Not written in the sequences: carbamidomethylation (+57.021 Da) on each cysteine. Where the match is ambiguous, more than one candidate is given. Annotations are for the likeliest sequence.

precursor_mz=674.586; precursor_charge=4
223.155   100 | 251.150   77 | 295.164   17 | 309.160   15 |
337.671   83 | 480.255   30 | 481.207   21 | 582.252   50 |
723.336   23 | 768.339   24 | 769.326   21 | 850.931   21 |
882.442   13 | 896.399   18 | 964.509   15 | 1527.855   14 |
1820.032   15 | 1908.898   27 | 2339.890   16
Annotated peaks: y4 (481.207); y5 +T (582.252); y6 +W (768.339); y7 +Q (896.399); y16 (1908.898); b2 +HI (251.150); b5 +TAG (480.255); b6++ +H (309.160); b7++ +G (337.671); b16++ (850.931); b18++ +VQ (964.509); a2 (223.155)
Matches:
1) HITAGHGIMLVRNDGQVQWTCSSK [high]
Mods: only the fixed ones
Calculated monoisotopic mass: 2694.3119 Da
Matched intensity: 80%
Backbone bonds with an ion: 10 of 23
Source protein: Large ribosomal subunit protein eL24 (rpl24e, A0A060HVY7)
Protein positions: 17-40
Taxon: Nitrososphaera viennensis

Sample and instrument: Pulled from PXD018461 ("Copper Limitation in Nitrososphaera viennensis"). Sample organism: Nitrososphaera viennensis EN76. Sample details: strain: EN76; material: cells; treatment: copper limitation (TETA chelator); time: 13 days; extract: TRIzol protein extract. The peptides result from digestion with trypsin. Analysis was carried out on Q Exactive Plus. Charge deconvolution was applied to those fragments whose charge was readable.